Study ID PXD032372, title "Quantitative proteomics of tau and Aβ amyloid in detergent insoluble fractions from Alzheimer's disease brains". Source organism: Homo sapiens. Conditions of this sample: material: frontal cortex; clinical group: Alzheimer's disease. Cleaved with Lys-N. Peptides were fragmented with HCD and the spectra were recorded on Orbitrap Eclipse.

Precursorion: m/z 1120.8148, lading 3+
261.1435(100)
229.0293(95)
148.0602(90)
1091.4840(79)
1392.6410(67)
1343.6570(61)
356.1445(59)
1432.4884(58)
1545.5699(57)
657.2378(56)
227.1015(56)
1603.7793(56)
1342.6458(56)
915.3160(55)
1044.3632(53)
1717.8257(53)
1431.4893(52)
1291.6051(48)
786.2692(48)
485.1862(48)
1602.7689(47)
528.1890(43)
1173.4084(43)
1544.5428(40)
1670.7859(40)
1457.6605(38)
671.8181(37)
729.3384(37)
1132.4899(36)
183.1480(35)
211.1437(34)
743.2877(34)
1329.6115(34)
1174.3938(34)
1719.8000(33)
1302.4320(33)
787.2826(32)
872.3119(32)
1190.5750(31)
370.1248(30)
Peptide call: GDPEEEEEEEEELVDPLTTVREQC[+57.0215]EQLE (prob. 99%)
Modified residues: carbamidomethylation on C24
Molecular formula: C137H214N34O62S
Calculated monoisotopic mass: 3359.4359 Da
Cleavages seen: 15 of 27
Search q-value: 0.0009
Observed mass: 3359.423 Da
Cleavage: one end was not made by the enzyme
Stretches of unproven order: G1-E5, L13-V14, P16-L17, T19-V20, R21-Q26
What each peak is:
y2 261.1435
y1 148.0602
y8 1091.4840
y11 1392.6410
int(PEE) 356.1445
b12 isotope 1432.4884
b6 657.2378
int(PE) 227.1015
y13 isotope 1603.7793
b8 915.3160
b9 1044.3632
y14 1717.8257
b12 1431.4893
y10 1291.6051
b7 786.2692
int(PEEE) 485.1862
y13 1602.7689
b5 528.1890
b10 1173.4084
int(PL-28) 183.1480
int(PL) 211.1437
b11 1302.4320